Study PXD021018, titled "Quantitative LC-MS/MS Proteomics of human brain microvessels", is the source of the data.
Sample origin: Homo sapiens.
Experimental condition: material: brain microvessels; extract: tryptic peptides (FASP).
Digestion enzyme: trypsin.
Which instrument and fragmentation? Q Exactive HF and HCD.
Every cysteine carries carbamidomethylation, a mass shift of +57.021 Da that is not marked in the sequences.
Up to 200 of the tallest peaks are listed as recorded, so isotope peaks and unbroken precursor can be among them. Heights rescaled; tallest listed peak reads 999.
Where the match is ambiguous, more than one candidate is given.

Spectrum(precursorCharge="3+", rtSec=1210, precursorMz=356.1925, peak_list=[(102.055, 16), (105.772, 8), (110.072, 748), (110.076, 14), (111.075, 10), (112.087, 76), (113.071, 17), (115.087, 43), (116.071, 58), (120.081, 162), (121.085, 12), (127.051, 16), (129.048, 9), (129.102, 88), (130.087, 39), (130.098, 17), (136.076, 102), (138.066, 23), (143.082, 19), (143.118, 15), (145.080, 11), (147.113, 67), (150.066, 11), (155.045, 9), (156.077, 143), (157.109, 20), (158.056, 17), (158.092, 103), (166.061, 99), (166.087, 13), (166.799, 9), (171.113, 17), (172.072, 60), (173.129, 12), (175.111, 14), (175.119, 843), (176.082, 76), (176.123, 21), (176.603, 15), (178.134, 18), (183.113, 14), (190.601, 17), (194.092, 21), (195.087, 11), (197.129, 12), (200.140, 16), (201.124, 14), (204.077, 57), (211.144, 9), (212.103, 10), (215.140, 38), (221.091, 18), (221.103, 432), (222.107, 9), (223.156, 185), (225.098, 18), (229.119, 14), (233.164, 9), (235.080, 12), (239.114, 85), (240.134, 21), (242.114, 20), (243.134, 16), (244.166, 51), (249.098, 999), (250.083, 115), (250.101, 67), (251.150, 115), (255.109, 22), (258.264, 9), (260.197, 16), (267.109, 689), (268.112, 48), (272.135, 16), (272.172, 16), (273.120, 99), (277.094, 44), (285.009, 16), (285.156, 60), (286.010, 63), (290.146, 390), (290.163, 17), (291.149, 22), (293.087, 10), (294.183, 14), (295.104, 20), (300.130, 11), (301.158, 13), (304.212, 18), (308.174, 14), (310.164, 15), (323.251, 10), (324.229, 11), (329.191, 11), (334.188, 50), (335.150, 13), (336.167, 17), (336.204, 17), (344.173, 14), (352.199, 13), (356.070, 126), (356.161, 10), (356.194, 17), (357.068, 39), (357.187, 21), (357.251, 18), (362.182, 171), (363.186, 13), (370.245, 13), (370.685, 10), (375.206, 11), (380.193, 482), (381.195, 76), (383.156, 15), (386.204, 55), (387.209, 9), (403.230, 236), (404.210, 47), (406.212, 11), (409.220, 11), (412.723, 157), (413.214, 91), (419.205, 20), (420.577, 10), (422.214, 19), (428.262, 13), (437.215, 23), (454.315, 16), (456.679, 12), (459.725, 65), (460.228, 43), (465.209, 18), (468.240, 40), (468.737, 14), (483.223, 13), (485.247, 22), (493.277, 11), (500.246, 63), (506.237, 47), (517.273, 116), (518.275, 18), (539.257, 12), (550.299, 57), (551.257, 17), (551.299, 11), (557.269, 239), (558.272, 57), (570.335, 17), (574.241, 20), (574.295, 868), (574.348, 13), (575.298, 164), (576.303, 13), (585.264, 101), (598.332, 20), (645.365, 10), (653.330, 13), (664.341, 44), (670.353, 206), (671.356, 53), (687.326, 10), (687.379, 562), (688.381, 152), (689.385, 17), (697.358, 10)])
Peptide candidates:
1) IEHIGNLDR | 99%
Mods: none
Chemical formula: C45H75N15O15
Calculated monoisotopic mass: 1065.5567 Da
Precursor error: -1.0 ppm
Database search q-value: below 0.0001
Peptide ends: one end was not made by the enzyme
Order not fixed by the main ion series: I1-E2
Peak annotations: 102.055 imm. E, 110.072 imm. H, 111.075 imm. H isotope, 112.087 imm. R-NH3, 143.118 int. IG-CO, 157.109 y1-H2O+, 158.092 y1-NH3+, 171.113 int. IG, 172.072 int. GN, 175.119 y1+, 176.123 y1+ isotope, 190.601 b3++, 201.124 int. LD-CO, 215.140 a2+, 223.156 int. HI-CO, 229.119 int. LD, 239.114 int. EH-CO, 243.134 b2+, 249.098 int. EH-H2O, 250.101 int. EH-H2O isotope, 251.150 int. HI, 267.109 int. EH, 268.112 int. EH isotope, 272.135 y2-H2O+, 273.120 y2-NH3+, 285.156 int. IGN, 290.146 y2+, 291.149 y2+ isotope, 308.174 int. HIG, 352.199 a3+, 356.194 precursor+++, 362.182 b3-H2O+, 363.186 b3-H2O+ isotope, 380.193 b3+, 381.195 b3+ isotope, 386.204 y3-NH3+, 387.209 y3-NH3+ isotope, 403.230 y3+, 404.210 y7-NH3++, 412.723 y7++, 422.214 int. HIGN, 437.215 int. EHIG, 468.240 y8-H2O++, 493.277 b4+, 500.246 y4-NH3+, 517.273 y4+, 518.275 y4+ isotope, 550.299 b5+, 551.299 b5+ isotope, 557.269 y5-NH3+, 558.272 y5-NH3+ isotope, 574.295 y5+, 575.298 y5+ isotope, 576.303 y5+ 2nd isotope, 664.341 b6+, 670.353 y6-NH3+, 671.356 y6-NH3+ isotope, 687.379 y6+, 688.381 y6+ isotope, 689.385 y6+ 2nd isotope